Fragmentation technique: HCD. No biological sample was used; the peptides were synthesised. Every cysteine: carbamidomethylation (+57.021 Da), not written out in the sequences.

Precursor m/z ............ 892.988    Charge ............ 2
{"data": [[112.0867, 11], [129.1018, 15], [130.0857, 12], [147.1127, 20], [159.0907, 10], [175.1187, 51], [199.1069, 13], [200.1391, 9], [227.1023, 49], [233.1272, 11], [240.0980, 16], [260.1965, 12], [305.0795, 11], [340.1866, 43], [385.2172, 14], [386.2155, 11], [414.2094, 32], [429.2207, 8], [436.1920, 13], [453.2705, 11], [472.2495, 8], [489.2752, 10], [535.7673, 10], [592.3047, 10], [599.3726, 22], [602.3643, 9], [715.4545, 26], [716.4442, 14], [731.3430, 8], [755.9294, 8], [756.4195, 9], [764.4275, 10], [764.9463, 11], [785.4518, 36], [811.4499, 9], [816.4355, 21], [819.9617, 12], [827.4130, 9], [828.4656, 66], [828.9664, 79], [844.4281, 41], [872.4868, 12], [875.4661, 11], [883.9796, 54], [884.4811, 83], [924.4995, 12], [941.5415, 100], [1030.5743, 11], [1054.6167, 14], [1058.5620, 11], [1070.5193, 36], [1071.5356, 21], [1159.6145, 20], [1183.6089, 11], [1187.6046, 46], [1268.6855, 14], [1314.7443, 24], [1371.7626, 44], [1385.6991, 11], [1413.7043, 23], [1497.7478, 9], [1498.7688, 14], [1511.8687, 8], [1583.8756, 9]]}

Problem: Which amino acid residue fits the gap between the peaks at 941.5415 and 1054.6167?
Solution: gap=113.0752; residue=leucine or isoleucine (L/I); residue mass=113.0841

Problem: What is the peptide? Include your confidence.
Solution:
1. EQRGPYLPELLSNIR [very strong, 99%]

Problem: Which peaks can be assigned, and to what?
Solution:
112.0867 → imm. R-NH3
175.1187 → y1
199.1069 → internal PE-CO
227.1023 → internal PE
240.0980 → b2-H2O
340.1866 → internal LPE
385.2172 → y3-NH3
386.2155 → a3
414.2094 → b3
453.2705 → internal LPEL
472.2495 → y4-NH3
489.2752 → y4
535.7673 → b9++
592.3047 → b10++
602.3643 → y5
715.4545 → y6
731.3430 → b6
755.9294 → y13-NH3++
764.4275 → y13++
816.4355 → a7
819.9617 → y14-NH3++
827.4130 → b7-NH3
828.4656 → y14++
828.9664 → y14++ isotope
844.4281 → b7
883.9796 → p-H2O++
884.4811 → p-NH3++
924.4995 → y8-NH3
941.5415 → y8
1054.6167 → y9
1070.5193 → b9
1183.6089 → b10
1314.7443 → y11
1371.7626 → y12
1497.7478 → b13

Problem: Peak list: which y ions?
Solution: y1, y4, y5, y6, y8, y9, y11, y12, y13 and y14.

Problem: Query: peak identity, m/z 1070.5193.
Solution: For m/z 1070.5193, the assignment is b9: the first 9 residues (EQRGPYLPE), charge 1+.